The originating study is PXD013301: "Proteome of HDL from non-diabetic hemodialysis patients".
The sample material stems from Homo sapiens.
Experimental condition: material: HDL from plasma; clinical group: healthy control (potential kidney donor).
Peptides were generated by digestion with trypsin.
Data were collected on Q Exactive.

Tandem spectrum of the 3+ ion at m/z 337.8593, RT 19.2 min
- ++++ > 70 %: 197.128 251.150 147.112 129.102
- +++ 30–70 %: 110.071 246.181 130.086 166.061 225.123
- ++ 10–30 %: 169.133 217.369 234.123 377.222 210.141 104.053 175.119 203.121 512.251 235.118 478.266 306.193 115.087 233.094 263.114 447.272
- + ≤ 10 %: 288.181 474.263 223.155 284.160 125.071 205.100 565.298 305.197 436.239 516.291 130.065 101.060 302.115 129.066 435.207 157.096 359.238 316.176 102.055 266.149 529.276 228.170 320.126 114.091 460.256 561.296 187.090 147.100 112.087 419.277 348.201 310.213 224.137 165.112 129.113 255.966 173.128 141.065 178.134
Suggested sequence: IHPVSTMVK
ID confidence: confident, 99%
Alternatives: nothing close
PTMs: none; Formula: C45H78N12O12S; Theoretical neutral mass: 1010.5583 Da; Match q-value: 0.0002; Protein: L-lactate dehydrogenase B chain (LDHB, P07195); Protein positions: 271-279; Species: Homo sapiens
Peak assignments: 104.053 (imm(M)); 110.071 (imm(H)); 129.102 (y1-H2O+); 130.086 (y1-NH3+); 147.112 (y1+); 223.155 (a2+); 224.137 (b4++); 228.170 (y2-H2O+); 246.181 (y2+); 251.150 (b2+); 266.149 (internal-PVS-H2O); 284.160 (internal-PVS); 302.115 (internal-STM-H2O); 320.126 (internal-STM); 348.201 (b3+); 377.222 (y3+); 419.277 (a4+); 447.272 (b4+); 460.256 (y4-H2O+); 478.266 (y4+); 516.291 (b5-H2O+); 565.298 (y5+)